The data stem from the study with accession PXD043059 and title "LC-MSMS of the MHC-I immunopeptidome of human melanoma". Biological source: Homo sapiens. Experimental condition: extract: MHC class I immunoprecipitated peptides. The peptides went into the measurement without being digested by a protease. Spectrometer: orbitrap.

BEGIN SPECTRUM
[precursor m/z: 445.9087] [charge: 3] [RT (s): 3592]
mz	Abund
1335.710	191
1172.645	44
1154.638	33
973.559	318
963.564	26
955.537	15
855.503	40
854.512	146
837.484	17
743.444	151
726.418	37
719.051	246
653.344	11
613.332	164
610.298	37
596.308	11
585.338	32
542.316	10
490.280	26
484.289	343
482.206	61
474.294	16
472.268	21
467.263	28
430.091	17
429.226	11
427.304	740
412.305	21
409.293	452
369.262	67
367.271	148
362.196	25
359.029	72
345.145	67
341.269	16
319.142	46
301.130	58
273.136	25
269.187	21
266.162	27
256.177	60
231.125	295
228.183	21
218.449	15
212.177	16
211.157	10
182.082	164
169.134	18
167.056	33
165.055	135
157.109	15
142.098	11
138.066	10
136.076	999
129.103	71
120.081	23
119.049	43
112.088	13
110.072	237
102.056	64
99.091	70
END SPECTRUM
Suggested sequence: RVLDELKHYY
Probability: 99%
PTMs: none | Formula: C62H94N16O17 | Theoretical neutral mass: 1334.6983 Da | Backbone bonds with an ion: 8 of 9 | From protein: Mitochondrial proton/calcium exchanger protein (LETM1, O95202) | Protein's organism: Homo sapiens | Observed mass: 1334.704 Da
Explained peaks:
m/z 182.082: y1
m/z 345.145: y2
m/z 482.206: y3
m/z 610.298: y4
m/z 362.196: y5++
m/z 256.177: b2
m/z 369.262: b3
m/z 484.289: b4
m/z 613.332: b5
m/z 726.418: b6
m/z 854.512: b7
m/z 1154.638: b9
m/z 467.263: b4-NH3
m/z 596.308: b5-NH3
m/z 837.484: b7-NH3
m/z 973.559: b8-H2O
m/z 228.183: a2
m/z 341.269: a3
m/z 585.338: a5
m/z 1335.710: precursor
m/z 266.162: int KH
m/z 273.136: int HY-CO
m/z 301.130: int HY
m/z 429.226: int KHY
m/z 102.056: Imm-E
m/z 110.072: Imm-H
m/z 112.088: Imm-R-NH3
m/z 136.076: Imm-Y